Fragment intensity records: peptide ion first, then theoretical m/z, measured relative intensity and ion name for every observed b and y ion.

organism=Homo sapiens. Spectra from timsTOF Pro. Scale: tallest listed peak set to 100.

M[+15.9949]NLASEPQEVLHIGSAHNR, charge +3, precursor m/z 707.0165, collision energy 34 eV
262.086 53 b2
289.162 56 y2
375.170 41 b3
426.221 42 y3
446.207 60 b4
497.258 61 y4
533.239 56 b5
552.307 57 y10^2+
584.290 18 y5
641.311 96 y6
662.281 41 b6
683.327 75 b12^2+
729.384 100 y13^2+
754.395 57 y7
793.905 61 y14^2+
837.421 38 y15^2+
872.940 66 y16^2+
891.454 37 y8
929.482 35 y17^2+
986.503 55 y18^2+
1004.538 15 y9
1103.607 12 y10
1232.649 46 y11

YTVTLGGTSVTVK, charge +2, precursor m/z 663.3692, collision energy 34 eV
265.118 24 b2
347.229 18 y3
364.187 25 b3
446.297 43 y4
465.234 33 b4
533.329 17 y5
634.377 32 y6
635.340 19 b6
691.398 37 y7
748.420 100 y8
861.504 25 y9
880.441 31 b9
962.552 52 y10
1061.620 28 y11

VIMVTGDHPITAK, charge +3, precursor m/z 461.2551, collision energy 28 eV
213.160 11 b2
218.150 14 y2
319.198 11 y3
333.700 15 y6^2+
344.200 14 b3
391.214 13 y7^2+
419.725 23 y8^2+
432.282 25 y4
470.248 39 y9^2+
475.742 6 b9^2+
519.783 12 y10^2+
529.334 97 y5
585.303 12 y11^2+
618.326 4 b12^2+
666.393 51 y6
716.365 10 b7
781.420 13 y7
838.442 55 y8
853.424 10 b8
939.489 100 y9
1038.558 10 y10
1169.598 10 y11

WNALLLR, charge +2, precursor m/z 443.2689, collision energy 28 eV
288.203 37 y2
401.287 27 y3
514.371 22 y4
585.408 100 y5
598.335 24 b5
699.451 58 y6

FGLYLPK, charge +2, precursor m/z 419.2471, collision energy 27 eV
244.166 60 y2
318.181 40 b3
357.250 100 y3
520.313 47 y4
633.397 24 y5
690.419 44 y6

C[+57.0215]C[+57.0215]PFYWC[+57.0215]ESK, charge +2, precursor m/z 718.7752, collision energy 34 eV
321.069 76 b2
363.187 70 y3
418.121 67 b3
523.218 100 y4
565.190 54 b4
709.297 36 y5
728.253 67 b5
872.361 60 y6
1019.429 29 y7
1116.482 49 y8

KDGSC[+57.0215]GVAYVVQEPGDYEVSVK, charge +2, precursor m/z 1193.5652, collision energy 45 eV
548.213 86 b5
724.388 79 y6
938.404 100 b9
993.489 64 y9
1037.472 40 b10

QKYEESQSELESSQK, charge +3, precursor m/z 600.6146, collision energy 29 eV
275.171 57 y2
420.224 73 b3
449.235 25 y4
549.267 46 b4
578.278 100 y5
678.309 47 b5
691.362 69 y6
765.341 5 b6
820.405 44 y7
893.400 24 b7
907.437 85 y8
1035.495 57 y9
1122.527 24 y10

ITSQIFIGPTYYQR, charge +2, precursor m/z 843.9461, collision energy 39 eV
430.230 100 b4
543.314 51 b5
629.304 54 y4
690.382 40 b6
827.405 52 y6
884.426 61 y7
997.510 35 y8
1144.579 46 y9
1257.663 8 y10